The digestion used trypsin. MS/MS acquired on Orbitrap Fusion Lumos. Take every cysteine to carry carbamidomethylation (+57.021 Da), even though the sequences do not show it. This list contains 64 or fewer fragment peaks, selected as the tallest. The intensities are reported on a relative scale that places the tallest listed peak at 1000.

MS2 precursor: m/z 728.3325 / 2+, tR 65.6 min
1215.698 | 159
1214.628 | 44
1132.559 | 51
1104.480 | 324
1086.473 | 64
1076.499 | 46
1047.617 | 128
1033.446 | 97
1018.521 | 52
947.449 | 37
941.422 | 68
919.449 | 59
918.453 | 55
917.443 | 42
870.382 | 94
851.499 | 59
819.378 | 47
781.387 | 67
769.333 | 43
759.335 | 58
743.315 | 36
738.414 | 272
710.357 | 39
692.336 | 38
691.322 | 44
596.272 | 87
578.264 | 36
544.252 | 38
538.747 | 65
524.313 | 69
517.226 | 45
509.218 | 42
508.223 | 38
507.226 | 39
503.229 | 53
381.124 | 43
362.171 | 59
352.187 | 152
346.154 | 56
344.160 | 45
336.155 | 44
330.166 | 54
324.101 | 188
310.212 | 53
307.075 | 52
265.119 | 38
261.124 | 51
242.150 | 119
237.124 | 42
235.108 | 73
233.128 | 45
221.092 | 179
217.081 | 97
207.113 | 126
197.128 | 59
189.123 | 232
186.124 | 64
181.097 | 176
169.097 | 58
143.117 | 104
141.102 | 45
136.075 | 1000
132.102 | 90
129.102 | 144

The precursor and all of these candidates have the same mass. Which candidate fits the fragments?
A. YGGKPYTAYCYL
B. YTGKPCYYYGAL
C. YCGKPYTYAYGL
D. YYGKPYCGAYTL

C - YCGKPYTYAYGL. Number of matched b and y ions: 2 for A, 6 for B, 13 for C and 1 for D.

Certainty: confident, 99%
Fragment matches: 132.102 y1; 136.075 immonium Y; 186.124 internal GK; 189.123 y2; 207.113 internal YA-CO; 221.092 internal YG; 233.128 internal PY-CO; 235.108 internal YA; 237.124 internal YT-CO; 261.124 internal PY; 265.119 internal YT; 324.101 b2; 336.155 internal TYA; 344.160 internal PYT-H2O; 346.154 internal CGK; 352.187 y3; 362.171 internal PYT; 381.124 b3; 508.223 b8-H2O++; 509.218 b4; 517.226 b8++; 596.272 internal PYTYA; 759.335 internal PYTYAY; 769.333 b6; 870.382 b7; 947.449 y8; 1033.446 b8; 1086.473 b9-H2O; 1104.480 b9; 1132.559 y10